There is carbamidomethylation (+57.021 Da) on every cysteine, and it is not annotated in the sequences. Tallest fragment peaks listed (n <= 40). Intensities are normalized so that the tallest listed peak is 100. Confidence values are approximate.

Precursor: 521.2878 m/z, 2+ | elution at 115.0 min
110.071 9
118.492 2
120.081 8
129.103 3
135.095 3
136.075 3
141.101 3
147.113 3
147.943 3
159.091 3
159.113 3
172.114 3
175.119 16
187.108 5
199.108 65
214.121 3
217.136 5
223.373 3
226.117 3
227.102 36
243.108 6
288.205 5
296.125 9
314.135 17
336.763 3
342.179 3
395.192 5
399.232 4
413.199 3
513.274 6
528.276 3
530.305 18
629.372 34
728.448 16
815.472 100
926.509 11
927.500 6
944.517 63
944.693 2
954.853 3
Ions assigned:
175.119	y1
288.205	y2
530.305	y4
629.372	y5
728.448	y6
815.472	y7
944.517	y8
227.102	b2
314.135	b3
413.199	b4
399.232	y3-NH3
513.274	y4-NH3
926.509	y8-H2O
927.500	y8-NH3
296.125	b3-H2O
395.192	b4-H2O
199.108	a2
159.113	internal-SV-CO
187.108	internal-SV
214.121	internal-VN
243.108	internal-NQ
342.179	internal-VNQ
Top candidate: PESVVNQIR
Conf.: high
Competing matches: -
Formula: C44H76N14O15; Calculated mass: 1040.5615 Da; Bond coverage: 7 of 8; Protein match: Phosphate-binding protein PstS (pstS, Q1LLB2); Location: 319-327; Neutral mass: 1040.561 Da; Order not shown by the fragments: N6-Q7

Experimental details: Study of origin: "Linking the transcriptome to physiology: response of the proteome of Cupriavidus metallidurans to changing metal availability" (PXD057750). Sample from Cupriavidus metallidurans CH34. Digestion: trypsin. Fragment spectra were generated by HCD and measured on Orbitrap Exploris 480.